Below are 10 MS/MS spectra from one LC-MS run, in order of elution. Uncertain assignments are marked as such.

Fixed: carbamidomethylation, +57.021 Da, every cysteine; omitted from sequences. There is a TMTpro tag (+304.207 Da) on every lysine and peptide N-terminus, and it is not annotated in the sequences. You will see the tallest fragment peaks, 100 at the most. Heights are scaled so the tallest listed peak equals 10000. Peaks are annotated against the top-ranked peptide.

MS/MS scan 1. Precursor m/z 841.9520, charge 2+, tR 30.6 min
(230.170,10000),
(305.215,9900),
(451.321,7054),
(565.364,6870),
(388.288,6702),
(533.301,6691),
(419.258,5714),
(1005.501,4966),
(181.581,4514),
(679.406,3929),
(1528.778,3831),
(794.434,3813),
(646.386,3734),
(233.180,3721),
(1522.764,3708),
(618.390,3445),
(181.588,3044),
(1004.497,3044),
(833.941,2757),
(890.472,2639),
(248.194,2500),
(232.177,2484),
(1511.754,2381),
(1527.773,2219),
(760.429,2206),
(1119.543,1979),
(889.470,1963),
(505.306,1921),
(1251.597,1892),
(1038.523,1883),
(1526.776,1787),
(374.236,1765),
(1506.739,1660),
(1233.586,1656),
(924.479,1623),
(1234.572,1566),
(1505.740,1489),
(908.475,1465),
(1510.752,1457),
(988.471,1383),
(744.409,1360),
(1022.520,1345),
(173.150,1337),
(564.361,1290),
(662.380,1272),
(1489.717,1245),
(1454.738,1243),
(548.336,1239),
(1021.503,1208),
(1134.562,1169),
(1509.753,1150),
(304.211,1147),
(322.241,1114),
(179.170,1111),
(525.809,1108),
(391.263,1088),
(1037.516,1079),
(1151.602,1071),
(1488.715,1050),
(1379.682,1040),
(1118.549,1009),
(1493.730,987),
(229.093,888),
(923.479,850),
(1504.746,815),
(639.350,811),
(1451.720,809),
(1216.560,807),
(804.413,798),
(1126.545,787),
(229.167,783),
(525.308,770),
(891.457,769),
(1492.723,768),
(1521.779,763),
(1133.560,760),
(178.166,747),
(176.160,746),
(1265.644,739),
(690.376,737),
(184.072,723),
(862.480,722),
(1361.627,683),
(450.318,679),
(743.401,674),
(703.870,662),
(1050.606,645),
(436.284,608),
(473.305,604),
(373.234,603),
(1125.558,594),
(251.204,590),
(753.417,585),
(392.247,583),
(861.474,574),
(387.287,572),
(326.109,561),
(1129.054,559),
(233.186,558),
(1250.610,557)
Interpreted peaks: 451.321 [y1], 565.364 [y2], 679.406 [y3], 794.434 [y4], 923.479 [y5], 1037.516 [y6], 419.258 [b1], 533.301 [b2], 646.386 [b3], 760.429 [b4], 889.470 [b5], 1004.497 [b6], 1118.549 [b7], 548.336 [y2-NH3], 662.380 [y3-NH3], 743.401 [b4-NH3], 391.263 [a1], 505.306 [a2], 618.390 [a3], 861.474 [a5], 305.215 [cleaved tag]
First choice: NNLNEDNNK - confident, 99%
Explained intensity: 36%
Bond coverage: 8 of 8

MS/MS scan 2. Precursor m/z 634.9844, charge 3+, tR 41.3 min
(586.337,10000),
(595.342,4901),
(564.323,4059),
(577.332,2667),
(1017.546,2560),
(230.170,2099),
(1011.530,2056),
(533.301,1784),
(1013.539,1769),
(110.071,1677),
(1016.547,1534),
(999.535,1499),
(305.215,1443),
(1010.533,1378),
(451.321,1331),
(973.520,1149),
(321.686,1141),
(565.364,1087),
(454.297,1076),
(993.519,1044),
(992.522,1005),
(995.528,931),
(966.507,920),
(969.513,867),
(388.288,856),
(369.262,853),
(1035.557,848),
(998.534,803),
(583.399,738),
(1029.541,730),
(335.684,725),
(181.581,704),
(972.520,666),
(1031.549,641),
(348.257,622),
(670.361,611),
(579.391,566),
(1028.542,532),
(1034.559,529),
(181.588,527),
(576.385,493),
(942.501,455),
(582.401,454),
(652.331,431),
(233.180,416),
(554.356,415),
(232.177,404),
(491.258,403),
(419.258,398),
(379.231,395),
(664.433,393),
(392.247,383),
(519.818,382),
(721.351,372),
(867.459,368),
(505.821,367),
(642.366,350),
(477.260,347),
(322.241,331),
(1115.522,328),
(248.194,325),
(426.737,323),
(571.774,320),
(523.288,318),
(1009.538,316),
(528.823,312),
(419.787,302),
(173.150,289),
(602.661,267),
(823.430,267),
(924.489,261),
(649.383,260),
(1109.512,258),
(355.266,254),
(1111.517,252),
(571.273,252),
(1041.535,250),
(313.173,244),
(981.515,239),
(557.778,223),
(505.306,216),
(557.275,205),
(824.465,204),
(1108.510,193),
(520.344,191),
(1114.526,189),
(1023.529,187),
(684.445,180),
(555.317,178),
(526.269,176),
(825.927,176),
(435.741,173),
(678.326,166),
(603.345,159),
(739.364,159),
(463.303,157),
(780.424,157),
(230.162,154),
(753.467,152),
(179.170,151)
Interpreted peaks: 451.321 [y1], 565.364 [y2], 664.433 [y3], 824.465 [y4], 477.260 [y5++], 419.258 [b1], 533.301 [b2], 670.361 [b3], 335.684 [b3++], 426.737 [b5-H3PO4++], 981.515 [b6-H3PO4], 491.258 [b6-H3PO4++], 571.273 [b7-H3PO4++], 505.306 [a2], 642.366 [a3], 110.071 [imm H], 305.215 [cleaved tag], 571.774 [b7-H3PO4++ isotope]
First choice: NNHLS[Phospho]ECVNK - probable, 90%
Explained intensity: 16%
Bond coverage: 8 of 9

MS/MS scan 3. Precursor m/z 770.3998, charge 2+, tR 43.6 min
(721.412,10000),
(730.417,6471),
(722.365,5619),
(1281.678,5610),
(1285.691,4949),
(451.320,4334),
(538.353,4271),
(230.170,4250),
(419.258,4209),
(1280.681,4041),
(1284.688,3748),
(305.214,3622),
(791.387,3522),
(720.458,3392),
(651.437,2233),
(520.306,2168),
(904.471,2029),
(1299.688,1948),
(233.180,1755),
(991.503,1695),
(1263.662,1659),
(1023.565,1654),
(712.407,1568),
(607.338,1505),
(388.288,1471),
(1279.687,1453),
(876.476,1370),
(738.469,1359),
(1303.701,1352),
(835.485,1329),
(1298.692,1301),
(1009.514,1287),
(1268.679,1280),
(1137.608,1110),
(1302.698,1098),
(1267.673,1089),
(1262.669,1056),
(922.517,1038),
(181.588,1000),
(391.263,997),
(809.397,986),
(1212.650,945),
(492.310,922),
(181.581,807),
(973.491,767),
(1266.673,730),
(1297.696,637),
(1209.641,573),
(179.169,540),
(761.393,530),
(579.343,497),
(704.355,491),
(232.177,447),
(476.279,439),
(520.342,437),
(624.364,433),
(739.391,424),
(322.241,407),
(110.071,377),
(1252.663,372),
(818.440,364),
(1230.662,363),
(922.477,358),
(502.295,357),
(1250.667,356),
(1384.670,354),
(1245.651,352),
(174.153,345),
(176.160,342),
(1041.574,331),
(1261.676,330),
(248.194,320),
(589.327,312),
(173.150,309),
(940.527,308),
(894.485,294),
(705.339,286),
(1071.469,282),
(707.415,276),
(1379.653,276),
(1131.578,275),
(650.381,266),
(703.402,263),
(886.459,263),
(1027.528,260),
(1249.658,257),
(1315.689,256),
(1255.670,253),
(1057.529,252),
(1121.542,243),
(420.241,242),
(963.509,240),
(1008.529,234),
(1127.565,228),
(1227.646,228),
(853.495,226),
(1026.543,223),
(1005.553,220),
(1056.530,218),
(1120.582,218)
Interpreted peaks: 451.320 [y1], 538.353 [y2], 651.437 [y3], 818.440 [y4], 1121.542 [y7], 419.258 [b1], 520.306 [b2], 607.338 [b3], 722.365 [b4], 520.342 [y2-H2O], 720.458 [y4-H3PO4], 835.485 [y5-H3PO4], 922.517 [y6-H3PO4], 1023.565 [y7-H3PO4], 502.295 [b2-H2O], 589.327 [b3-H2O], 704.355 [b4-H2O], 705.339 [b4-NH3], 791.387 [b5-H3PO4], 904.471 [b6-H3PO4], 991.503 [b7-H3PO4], 1071.469 [b7-H2O], 391.263 [a1], 492.310 [a2], 579.343 [a3], 721.412 [parent-H3PO4++], 761.393 [parent-H2O++], 305.214 [cleaved tag]
First choice: NTSDS[Phospho]LSK - confident, 98%
Explained intensity: 45%
Bond coverage: 7 of 7

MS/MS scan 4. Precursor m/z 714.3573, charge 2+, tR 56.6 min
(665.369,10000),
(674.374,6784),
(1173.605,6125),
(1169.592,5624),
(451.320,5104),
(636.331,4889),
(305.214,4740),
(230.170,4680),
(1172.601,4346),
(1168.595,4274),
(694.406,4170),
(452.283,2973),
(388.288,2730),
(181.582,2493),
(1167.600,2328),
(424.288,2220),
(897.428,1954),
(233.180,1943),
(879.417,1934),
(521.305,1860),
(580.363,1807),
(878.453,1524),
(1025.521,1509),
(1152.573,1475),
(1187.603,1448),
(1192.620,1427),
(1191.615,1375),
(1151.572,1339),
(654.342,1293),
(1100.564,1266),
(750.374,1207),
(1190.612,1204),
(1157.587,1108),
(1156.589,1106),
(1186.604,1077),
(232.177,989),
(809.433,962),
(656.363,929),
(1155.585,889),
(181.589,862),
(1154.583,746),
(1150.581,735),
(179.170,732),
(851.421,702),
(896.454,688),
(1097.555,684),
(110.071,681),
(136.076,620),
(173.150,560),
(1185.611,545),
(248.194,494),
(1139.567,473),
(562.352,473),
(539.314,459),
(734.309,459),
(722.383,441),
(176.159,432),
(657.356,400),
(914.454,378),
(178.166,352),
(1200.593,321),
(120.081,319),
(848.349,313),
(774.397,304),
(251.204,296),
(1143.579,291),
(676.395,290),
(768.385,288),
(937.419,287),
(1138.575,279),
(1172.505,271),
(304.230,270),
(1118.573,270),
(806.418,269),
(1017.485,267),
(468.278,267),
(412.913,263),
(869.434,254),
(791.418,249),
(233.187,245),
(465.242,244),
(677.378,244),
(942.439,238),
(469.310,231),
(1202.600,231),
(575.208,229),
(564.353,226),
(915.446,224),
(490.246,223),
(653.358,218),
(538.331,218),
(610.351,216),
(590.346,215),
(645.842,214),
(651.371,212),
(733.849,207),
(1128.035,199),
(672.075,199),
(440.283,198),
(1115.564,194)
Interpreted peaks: 451.320 [y1], 580.363 [y2], 694.406 [y4], 734.309 [b3], 848.349 [b5], 562.352 [y2-H2O], 676.395 [y4-H2O], 677.378 [y4-NH3], 665.369 [parent-H3PO4++], 136.076 [imm Y], 305.214 [cleaved tag]
First choice: GEY[Phospho]GGEK - probable, 95%
Explained intensity: 22%
Bond coverage: 3 of 6

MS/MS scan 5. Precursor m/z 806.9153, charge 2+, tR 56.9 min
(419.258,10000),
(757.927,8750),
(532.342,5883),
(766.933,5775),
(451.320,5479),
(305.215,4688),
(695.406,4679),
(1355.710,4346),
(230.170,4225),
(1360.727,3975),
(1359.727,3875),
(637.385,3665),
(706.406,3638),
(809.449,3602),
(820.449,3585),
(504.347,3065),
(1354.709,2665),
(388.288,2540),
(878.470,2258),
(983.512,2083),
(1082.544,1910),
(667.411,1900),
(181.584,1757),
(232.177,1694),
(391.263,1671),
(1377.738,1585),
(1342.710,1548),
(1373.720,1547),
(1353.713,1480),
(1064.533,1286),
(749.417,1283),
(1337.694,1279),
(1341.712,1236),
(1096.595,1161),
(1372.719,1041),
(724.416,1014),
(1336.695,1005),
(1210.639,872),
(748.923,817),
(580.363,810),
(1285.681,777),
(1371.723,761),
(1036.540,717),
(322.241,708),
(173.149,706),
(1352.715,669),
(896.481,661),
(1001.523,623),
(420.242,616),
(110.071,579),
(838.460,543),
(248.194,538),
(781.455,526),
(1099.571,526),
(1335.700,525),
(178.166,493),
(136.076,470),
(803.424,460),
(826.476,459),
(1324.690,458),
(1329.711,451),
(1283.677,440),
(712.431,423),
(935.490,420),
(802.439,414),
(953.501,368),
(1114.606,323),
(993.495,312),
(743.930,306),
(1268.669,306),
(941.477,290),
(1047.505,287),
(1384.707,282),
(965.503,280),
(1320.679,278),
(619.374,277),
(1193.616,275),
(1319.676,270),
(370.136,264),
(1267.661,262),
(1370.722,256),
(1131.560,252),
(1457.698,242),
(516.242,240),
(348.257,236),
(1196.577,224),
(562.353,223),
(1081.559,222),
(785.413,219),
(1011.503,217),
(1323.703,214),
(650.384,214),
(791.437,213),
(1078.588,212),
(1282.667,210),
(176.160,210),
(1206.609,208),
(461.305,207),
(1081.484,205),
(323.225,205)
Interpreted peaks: 451.320 [y1], 580.363 [y2], 637.385 [y3], 1081.484 [y6], 419.258 [b1], 532.342 [b2], 695.406 [b3], 809.449 [b4], 562.353 [y2-H2O], 619.374 [y3-H2O], 706.406 [y4-H3PO4], 820.449 [y5-H3PO4], 983.512 [y6-H3PO4], 1096.595 [y7-H3PO4], 791.437 [b4-H2O], 878.470 [b5-H3PO4], 935.490 [b6-H3PO4], 1064.533 [b7-H3PO4], 391.263 [a1], 504.347 [a2], 667.411 [a3], 781.455 [a4], 757.927 [parent-H3PO4++], 136.076 [imm Y], 305.215 [cleaved tag]
First choice: NLYNS[Phospho]GEK - confident, 99%
Explained intensity: 51%
Bond coverage: 7 of 7

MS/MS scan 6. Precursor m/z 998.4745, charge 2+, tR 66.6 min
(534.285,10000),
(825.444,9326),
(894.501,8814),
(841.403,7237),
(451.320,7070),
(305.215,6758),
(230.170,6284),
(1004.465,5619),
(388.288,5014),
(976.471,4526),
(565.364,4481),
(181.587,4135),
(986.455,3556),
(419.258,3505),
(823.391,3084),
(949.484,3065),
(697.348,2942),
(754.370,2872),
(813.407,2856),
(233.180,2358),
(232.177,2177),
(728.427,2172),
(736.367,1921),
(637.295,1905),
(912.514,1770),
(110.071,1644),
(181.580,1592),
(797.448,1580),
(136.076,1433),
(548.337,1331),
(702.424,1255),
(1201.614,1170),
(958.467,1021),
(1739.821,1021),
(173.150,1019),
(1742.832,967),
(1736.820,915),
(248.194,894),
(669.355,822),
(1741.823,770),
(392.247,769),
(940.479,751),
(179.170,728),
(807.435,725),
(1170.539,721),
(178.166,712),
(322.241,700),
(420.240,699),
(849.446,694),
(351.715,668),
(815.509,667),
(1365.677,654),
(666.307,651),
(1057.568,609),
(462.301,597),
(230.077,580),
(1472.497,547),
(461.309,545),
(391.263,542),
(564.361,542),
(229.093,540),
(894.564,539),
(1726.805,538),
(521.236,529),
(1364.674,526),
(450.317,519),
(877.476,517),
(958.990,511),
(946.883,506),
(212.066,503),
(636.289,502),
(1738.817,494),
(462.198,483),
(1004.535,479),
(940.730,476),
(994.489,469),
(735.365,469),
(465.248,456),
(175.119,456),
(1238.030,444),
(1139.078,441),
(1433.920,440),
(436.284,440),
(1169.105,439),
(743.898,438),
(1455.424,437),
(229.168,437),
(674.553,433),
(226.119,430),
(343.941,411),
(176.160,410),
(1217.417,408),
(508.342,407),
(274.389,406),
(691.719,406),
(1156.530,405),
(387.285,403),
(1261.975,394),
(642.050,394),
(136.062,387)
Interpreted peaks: 451.320 [y1], 565.364 [y2], 728.427 [y3], 419.258 [b1], 534.285 [b2], 697.348 [b3], 754.370 [b4], 841.403 [b5], 1004.465 [b6], 548.337 [y2-NH3], 797.448 [y4-H3PO4], 894.501 [y5-H3PO4], 1057.568 [y6-H3PO4], 1201.614 [y8-H3PO4], 1364.674 [y9-H3PO4], 823.391 [b5-H2O], 986.455 [b6-H2O], 1170.539 [b8-H3PO4], 391.263 [a1], 669.355 [a3], 813.407 [a5], 976.471 [a6], 949.484 [parent-H3PO4++], 136.076 [imm Y], 305.215 [cleaved tag], 1365.677 [y9-H3PO4 isotope]
First choice: NDYGSYPS[Phospho]YNK - confident, 99%
Explained intensity: 54%
Bond coverage: 9 of 10

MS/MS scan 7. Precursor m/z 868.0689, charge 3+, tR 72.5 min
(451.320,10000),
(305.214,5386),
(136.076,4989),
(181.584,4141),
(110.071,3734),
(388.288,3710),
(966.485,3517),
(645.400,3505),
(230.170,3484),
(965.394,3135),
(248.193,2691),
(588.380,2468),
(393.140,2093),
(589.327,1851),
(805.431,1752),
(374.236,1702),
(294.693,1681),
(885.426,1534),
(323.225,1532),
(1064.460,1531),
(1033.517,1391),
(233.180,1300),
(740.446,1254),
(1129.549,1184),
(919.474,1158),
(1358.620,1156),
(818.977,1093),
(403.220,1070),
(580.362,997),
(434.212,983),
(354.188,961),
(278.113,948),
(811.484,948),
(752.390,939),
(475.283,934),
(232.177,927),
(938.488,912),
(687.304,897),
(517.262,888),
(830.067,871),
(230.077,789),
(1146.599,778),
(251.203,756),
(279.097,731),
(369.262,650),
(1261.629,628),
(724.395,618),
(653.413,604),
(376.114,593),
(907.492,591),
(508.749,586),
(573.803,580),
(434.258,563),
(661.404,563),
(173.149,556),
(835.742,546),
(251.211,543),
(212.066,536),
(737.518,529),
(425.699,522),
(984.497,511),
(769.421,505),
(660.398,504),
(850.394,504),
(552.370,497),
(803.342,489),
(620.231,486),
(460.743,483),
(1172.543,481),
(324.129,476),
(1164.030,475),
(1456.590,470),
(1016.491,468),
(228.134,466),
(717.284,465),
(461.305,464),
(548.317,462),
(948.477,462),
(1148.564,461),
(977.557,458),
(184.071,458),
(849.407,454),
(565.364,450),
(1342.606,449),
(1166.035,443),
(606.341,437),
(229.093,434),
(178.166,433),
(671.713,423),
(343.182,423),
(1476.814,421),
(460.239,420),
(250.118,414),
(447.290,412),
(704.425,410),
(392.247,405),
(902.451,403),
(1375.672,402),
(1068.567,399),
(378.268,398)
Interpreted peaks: 451.320 [y1], 588.380 [y2], 294.693 [y2++], 645.400 [y3], 805.431 [y4], 403.220 [y4++], 919.474 [y5], 460.239 [y5++], 1033.517 [y6], 517.262 [y6++], 1146.599 [y7], 573.803 [y7++], 1261.629 [y8], 1375.672 [y9], 392.247 [b1], 687.304 [b3], 965.394 [b5], 1064.460 [b6], 1456.590 [b9], 902.451 [y5-NH3], 1016.491 [y6-NH3], 508.749 [y6-NH3++], 475.283 [b2-H3PO4], 589.327 [b3-H3PO4], 752.390 [b4-H3PO4], 966.485 [b6-H3PO4], 1129.549 [b7-H3PO4], 1358.620 [b9-H3PO4], 228.134 [LN internal], 229.093 [NN internal], 230.077 [ND internal], 250.118 [NY-CO internal], 278.113 [NY internal], 279.097 [YD internal], 393.140 [NYD internal], 110.071 [imm H], 136.076 [imm Y], 305.214 [cleaved tag], 460.743 [y5++ isotope]
First choice: ST[Phospho]NYDVYNDLNNCGHK - possible, 55%; else S[Phospho]TNYDVYNDLNNCGHK - possible, 45%

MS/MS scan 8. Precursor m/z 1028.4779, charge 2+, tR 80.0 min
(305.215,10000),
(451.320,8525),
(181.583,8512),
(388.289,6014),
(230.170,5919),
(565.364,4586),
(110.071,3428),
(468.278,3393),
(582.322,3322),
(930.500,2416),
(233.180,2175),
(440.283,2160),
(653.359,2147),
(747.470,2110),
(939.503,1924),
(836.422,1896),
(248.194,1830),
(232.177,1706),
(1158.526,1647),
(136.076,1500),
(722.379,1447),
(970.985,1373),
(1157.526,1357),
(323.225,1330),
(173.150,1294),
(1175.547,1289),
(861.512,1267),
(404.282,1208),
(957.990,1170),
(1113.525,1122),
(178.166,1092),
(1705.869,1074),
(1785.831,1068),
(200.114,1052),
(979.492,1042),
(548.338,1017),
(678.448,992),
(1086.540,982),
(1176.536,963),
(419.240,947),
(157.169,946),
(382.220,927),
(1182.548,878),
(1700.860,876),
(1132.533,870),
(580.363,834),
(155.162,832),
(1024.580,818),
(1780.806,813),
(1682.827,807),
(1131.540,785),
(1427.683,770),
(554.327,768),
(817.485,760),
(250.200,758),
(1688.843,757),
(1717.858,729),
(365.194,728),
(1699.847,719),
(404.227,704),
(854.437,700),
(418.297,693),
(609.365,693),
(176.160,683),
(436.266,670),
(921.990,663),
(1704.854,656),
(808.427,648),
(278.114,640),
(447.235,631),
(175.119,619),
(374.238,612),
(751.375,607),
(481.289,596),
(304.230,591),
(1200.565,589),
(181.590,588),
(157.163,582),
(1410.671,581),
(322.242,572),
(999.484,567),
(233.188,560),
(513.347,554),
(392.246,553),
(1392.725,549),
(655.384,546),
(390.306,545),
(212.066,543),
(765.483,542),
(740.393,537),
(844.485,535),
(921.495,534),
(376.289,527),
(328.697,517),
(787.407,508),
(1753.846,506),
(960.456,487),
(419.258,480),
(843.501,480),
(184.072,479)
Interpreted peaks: 451.320 [y1], 565.364 [y2], 678.448 [y3], 468.278 [b1], 582.322 [b2], 653.359 [b3], 548.338 [y2-NH3], 747.470 [y4-H3PO4], 861.512 [y5-H3PO4], 1024.580 [y6-H3PO4], 722.379 [b4-H3PO4], 836.422 [b5-H3PO4], 999.484 [b6-H3PO4], 1113.525 [b7-H3PO4], 440.283 [a1], 554.327 [a2], 979.492 [parent-H3PO4++], 136.076 [imm Y], 305.215 [cleaved tag]
First choice: YNAS[Phospho]NYNS[Phospho]LNK - confident, 99%
Explained intensity: 35%
Bond coverage: 6 of 10

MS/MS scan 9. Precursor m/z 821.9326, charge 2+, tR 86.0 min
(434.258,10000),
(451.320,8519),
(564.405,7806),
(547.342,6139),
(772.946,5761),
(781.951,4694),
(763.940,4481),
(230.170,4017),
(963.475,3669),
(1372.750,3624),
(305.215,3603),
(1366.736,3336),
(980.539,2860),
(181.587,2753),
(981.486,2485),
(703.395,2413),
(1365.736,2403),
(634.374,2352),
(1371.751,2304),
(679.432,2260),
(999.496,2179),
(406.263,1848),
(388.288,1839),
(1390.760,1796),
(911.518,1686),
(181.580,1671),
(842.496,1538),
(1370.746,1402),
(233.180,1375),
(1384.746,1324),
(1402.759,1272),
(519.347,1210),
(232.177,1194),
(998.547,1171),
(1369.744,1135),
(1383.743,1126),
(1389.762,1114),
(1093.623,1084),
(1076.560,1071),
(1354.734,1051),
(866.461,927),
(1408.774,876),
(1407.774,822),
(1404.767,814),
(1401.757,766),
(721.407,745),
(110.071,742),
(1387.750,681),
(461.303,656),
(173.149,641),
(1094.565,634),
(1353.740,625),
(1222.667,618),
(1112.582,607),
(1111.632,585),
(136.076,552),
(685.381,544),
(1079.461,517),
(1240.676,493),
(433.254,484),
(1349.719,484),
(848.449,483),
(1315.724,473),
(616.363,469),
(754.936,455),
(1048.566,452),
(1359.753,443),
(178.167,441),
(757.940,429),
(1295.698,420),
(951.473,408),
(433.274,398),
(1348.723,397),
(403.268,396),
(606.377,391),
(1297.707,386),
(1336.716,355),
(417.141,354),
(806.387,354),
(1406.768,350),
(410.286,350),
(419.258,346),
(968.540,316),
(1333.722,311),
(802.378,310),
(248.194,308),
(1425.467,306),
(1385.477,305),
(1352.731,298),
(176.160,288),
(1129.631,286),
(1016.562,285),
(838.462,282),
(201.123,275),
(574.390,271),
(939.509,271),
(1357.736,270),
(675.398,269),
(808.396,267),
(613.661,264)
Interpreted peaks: 451.320 [y1], 564.405 [y2], 679.432 [y3], 842.496 [y4], 434.258 [b1], 547.342 [b2], 634.374 [b3], 1079.461 [b6], 911.518 [y5-H3PO4], 998.547 [y6-H3PO4], 1111.632 [y7-H3PO4], 616.363 [b3-H2O], 703.395 [b4-H3PO4], 866.461 [b5-H3PO4], 981.486 [b6-H3PO4], 1094.565 [b7-H3PO4], 406.263 [a1], 519.347 [a2], 606.377 [a3], 772.946 [parent-H3PO4++], 201.123 [LS internal], 136.076 [imm Y], 305.215 [cleaved tag]
First choice: ELSS[Phospho]YDIK - confident, 99%
Explained intensity: 45%
Bond coverage: 7 of 7

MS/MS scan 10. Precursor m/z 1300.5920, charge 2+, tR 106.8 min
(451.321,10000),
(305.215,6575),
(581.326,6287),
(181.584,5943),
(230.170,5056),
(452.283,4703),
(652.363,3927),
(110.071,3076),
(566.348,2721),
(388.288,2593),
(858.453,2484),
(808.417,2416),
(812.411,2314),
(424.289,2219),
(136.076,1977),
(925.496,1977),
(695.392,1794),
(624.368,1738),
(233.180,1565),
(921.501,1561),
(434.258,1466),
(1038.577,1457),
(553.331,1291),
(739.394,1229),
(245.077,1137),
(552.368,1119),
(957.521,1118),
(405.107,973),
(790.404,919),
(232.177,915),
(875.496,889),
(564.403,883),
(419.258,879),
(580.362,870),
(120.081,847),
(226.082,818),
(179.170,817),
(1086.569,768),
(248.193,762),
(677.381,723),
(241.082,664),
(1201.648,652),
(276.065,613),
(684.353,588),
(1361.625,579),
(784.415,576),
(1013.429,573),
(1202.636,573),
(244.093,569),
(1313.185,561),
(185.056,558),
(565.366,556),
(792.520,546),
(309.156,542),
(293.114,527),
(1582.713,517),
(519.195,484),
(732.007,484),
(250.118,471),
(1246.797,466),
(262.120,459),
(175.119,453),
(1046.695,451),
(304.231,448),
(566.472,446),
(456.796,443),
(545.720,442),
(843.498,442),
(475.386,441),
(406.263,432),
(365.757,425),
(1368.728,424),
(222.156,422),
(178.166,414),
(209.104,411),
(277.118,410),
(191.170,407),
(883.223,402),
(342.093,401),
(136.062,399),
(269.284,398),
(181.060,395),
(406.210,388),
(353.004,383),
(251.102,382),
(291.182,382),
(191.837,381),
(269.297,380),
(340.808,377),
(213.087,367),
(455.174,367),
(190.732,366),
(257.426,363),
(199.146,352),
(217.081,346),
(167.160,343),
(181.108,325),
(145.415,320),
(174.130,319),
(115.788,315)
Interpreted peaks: 451.321 [y1], 566.348 [y2], 695.392 [y3], 858.453 [y4], 957.521 [y5], 1086.569 [y6], 1361.625 [y8], 452.283 [b1], 581.326 [b2], 652.363 [b3], 739.394 [b4], 677.381 [y3-H2O], 808.417 [b5-H3PO4], 921.501 [b6-H3PO4], 424.289 [a1], 553.331 [a2], 624.368 [a3], 217.081 [DE-CO internal], 245.077 [DE internal], 276.065 [CD internal], 293.114 [YE internal], 405.107 [CDE internal], 120.081 [imm F], 136.076 [imm Y], 305.215 [cleaved tag]
First choice: FEASS[Phospho]LGYCDEVYEDK - probable, 95%
Explained intensity: 50%
Bond coverage: 11 of 15

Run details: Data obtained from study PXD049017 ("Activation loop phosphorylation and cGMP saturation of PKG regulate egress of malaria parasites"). Source organism: Plasmodium falciparum 3D7. The study examines how stimulation loop phosphorylation (T695) and cGMP binding regulate the Plasmodium falciparum cGMP-dependent protein kinase PKG during egress. Schizonts from a PKG-GFP control line and rapamycin-treated T695A and T695E mutant lines were synchronised with compound 2, released for 15 minutes, and profiled by TMTpro 18-plex phosphoproteomics. All conditions are mixed in each run. Saponin-lysed schizonts, urea extraction, LysC/trypsin digestion, TMTpro 18-plex labelling, SMOAC (TiO2 and Fe-NTA) phosphopeptide enrichment, high-pH reversed-phase fractionation; nanoLC on 50 cm EASY-Spray column, Orbitrap DDA with HCD MS2 and SPS MS3. Proteolytic enzyme: trypsin. Data were collected with HCD fragmentation on Orbitrap Eclipse.